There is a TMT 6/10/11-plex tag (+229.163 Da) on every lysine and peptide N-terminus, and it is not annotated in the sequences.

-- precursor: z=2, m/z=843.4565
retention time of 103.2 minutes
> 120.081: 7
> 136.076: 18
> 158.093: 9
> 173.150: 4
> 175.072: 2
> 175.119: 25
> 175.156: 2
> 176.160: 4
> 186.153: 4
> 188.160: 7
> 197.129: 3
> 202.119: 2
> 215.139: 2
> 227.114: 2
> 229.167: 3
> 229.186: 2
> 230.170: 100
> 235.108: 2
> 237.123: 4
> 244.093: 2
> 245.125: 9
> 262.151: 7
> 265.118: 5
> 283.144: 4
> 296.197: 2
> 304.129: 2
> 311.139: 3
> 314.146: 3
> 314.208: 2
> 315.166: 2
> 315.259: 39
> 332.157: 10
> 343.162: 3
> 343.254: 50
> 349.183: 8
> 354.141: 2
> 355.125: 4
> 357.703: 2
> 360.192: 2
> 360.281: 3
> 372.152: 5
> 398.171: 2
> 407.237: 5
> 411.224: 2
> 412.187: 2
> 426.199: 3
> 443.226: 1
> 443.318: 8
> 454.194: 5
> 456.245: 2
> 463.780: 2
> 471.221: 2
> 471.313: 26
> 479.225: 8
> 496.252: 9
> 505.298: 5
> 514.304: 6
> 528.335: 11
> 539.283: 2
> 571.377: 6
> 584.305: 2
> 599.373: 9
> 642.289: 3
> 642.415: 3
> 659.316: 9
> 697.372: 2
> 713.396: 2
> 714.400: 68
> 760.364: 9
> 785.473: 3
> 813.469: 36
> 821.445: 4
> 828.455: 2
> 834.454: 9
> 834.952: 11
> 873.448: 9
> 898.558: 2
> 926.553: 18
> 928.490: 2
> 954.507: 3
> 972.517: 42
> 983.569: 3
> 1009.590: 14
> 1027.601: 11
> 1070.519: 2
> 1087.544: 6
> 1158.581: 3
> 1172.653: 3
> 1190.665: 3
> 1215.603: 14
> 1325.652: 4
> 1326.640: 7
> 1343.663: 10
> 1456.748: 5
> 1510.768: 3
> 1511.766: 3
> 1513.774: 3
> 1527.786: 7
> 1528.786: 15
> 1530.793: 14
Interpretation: LQGADVLTYFSSR
Match confidence: secure
Mods: only the fixed ones
Formula: C73[13C]4H121N18[15N]O23
Monoisotopic mass: 1684.8987 Da
Bonds covered: 12 of 12
Protein's organism: Drosophila melanogaster
Matched peaks: intact tag at 230.170 | b5 at 714.400 | b1 at 343.254 | y8 at 972.517 | a1 at 315.259 | b6 at 813.469 | b2 at 471.313 | y1 at 175.119 | Y immonium at 136.076 | b7 at 926.553 | y11 at 1215.603 | b8-H2O at 1009.590 | b8 at 1027.601 | b3 at 528.335 | prec-NH3++ at 834.952 | y12 at 1343.663 | y3-NH3 at 332.157 | y2-NH3 at 245.125 | y6 at 760.364 | prec-H2O++ at 834.454 | y1-NH3 at 158.093 | y4 at 496.252 | y5 at 659.316 | b4 at 599.373 | y7 at 873.448 | y4-NH3 at 479.225 | a2 at 443.318 | y3 at 349.183 | F immonium at 120.081 | y12-NH3 at 1326.640 | y2 at 262.151 | y9 at 1087.544 | a4 at 571.377 | int(TY) at 265.118 | int(QGAD) at 372.152 | int(TY-CO) at 237.123 | y12-H2O at 1325.652 | int(YF-CO) at 283.144 | y10 at 1158.581 | y5-NH3 at 642.289 | y8-H2O at 954.507 | b9 at 1190.665 | int(GADV) at 343.162 | a6 at 785.473 | b9-H2O at 1172.653 | int(YF) at 311.139 | int(LT-H2O) at 197.129 | int(VLT-H2O) at 296.197 | int(TYF) at 412.187 | int(GAD) at 244.093 | int(FS) at 235.108 | int(LT) at 215.139 | int(VLT) at 314.208 | a7 at 898.558 | int(SS) at 175.072 | y9-NH3 at 1070.519 | b5-NH3 at 697.372 | int(YFS) at 398.171

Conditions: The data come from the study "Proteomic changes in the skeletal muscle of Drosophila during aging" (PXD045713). This one is from Drosophila melanogaster. Digestion enzyme: trypsin. Instrument: Orbitrap Fusion, HCD.